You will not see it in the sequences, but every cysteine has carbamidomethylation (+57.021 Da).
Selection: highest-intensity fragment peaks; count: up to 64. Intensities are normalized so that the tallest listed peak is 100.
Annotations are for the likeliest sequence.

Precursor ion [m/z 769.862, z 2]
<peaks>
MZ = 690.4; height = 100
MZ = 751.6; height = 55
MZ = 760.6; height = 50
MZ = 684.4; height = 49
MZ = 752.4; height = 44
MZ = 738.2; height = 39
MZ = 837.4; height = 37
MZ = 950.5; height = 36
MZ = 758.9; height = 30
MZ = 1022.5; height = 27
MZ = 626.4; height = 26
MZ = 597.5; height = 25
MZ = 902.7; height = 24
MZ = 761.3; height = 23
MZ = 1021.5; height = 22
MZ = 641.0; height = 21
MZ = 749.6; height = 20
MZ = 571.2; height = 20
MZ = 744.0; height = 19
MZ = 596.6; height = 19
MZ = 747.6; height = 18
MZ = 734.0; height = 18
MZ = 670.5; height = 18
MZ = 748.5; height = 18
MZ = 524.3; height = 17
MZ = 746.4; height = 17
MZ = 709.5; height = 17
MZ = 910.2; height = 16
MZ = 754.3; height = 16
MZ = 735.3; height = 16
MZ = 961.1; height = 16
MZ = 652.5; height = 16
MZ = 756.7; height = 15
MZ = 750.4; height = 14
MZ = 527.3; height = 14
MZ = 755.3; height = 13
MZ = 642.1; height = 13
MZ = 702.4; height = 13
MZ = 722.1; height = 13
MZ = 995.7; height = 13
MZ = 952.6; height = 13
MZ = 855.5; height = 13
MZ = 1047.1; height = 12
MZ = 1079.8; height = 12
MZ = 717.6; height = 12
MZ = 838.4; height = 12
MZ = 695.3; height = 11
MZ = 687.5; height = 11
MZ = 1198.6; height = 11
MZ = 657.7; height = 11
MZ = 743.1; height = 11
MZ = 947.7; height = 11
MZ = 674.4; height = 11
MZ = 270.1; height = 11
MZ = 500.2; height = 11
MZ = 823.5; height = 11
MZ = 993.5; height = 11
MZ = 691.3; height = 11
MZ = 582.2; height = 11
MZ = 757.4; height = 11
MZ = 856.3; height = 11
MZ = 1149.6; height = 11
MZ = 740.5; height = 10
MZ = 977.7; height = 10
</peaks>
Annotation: 524.3 (y4), 738.2 (y6), 837.4 (y7), 950.5 (y8), 1021.5 (y9), 1149.6 (y11), 641.0 (y12++), 702.4 (b7), 500.2 (b5-H2O), 571.2 (b6-H2O), 760.6 (p-H2O++), 838.4 (y7 isotope)
Top candidate: EEMGAALVDVYEGR
How sure: 99%
Modified residues: none
Chemical formula: C65H103N17O24S
Theoretical neutral mass: 1537.7083 Da
Backbone bonds with an ion: 7 of 13
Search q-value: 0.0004
Precursor neutral mass: 1537.709 Da
Order taken from the database: G4-A5, D9-V10, Y11-R14

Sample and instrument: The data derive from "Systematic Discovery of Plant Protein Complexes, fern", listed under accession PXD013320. The sample analysed here came from Ceratopteris richardii. Experimental condition: run type: fraction series; material: frond extract; extract: native extract, size exclusion chromatography. Peptides were generated by digestion with trypsin. The peptides were measured on Orbitrap Fusion. The fragment scans are low resolution (about ±0.5 m/z).